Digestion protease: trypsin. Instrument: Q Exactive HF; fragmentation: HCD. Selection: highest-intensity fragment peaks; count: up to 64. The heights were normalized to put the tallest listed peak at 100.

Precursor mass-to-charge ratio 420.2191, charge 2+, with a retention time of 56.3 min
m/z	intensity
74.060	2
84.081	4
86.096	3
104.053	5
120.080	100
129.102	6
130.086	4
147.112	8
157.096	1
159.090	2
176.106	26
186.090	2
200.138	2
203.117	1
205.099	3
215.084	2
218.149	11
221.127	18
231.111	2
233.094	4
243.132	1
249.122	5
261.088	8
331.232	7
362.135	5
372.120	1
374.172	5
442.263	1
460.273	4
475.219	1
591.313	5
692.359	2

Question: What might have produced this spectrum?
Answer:
- FTMELAK 0.99

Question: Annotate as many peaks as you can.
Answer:
m/z 120.080: imm(F)
m/z 221.127: a2
m/z 218.149: y2
m/z 261.088: ME internal
m/z 147.112: y1
m/z 331.232: y3
m/z 129.102: y1-H2O
m/z 249.122: b2
m/z 362.135: TME internal
m/z 104.053: imm(M)
m/z 374.172: MEL internal
m/z 591.313: y5
m/z 233.094: TM internal
m/z 84.081: imm(K-NH3)
m/z 460.273: y4
m/z 130.086: y1-NH3
m/z 86.096: imm(L/I)
m/z 205.099: TM-CO internal
m/z 692.359: y6
m/z 231.111: b2-H2O
m/z 200.138: y2-H2O
m/z 74.060: imm(T)
m/z 215.084: TM-H2O internal
m/z 442.263: y4-H2O
m/z 475.219: TMEL internal
m/z 243.132: EL internal

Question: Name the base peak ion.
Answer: m/z: 120.080 | Ion: imm(F) | Description: the immonium ion of phenylalanine

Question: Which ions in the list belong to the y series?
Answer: y1, y2, y3, y4, y5 and y6.

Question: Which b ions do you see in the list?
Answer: b2.

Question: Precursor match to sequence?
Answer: The theoretical m/z is 420.2202, which gives an error of -2.7 ppm.